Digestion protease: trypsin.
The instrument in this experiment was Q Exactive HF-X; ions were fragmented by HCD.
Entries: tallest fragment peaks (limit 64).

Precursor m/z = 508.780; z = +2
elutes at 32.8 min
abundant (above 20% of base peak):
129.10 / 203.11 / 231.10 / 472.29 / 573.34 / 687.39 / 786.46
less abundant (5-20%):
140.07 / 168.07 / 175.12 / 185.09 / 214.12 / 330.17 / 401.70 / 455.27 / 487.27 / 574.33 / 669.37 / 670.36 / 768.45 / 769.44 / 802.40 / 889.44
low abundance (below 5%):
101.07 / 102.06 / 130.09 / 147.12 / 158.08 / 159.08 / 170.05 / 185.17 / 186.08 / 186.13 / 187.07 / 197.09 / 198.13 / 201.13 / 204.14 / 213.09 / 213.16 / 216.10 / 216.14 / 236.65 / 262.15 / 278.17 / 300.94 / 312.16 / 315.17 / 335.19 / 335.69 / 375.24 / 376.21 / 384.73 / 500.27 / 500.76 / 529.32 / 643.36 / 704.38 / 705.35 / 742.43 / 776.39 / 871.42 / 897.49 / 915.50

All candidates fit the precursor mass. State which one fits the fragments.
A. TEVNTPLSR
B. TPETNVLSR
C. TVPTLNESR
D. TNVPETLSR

(A)
In terms of matched b and y ions, the counts are 11 for A, 4 for B, 4 for C and 6 for D.

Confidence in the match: 99%
Fragment annotation: 102.06 imm. E | 175.12 y1 | 186.13 internal VN-28 | 201.13 internal LS | 203.11 a2 | 213.09 b2-18 | 214.12 internal VN | 216.10 internal NT | 231.10 b2 | 236.65 y4^2 | 262.15 y2 | 278.17 y5-18^2 | 312.16 b3-18 | 315.17 internal VNT | 330.17 b3 | 335.19 y6-18^2 | 335.69 y6-17^2 | 375.24 y3 | 384.73 y7-18^2 | 455.27 y4-17 | 472.29 y4 | 500.27 p-17^2 | 573.34 y5 | 669.37 y6-18 | 670.36 y6-17 | 687.39 y6 | 768.45 y7-18 | 769.44 y7-17 | 786.46 y7 | 897.49 y8-18 | 915.50 y8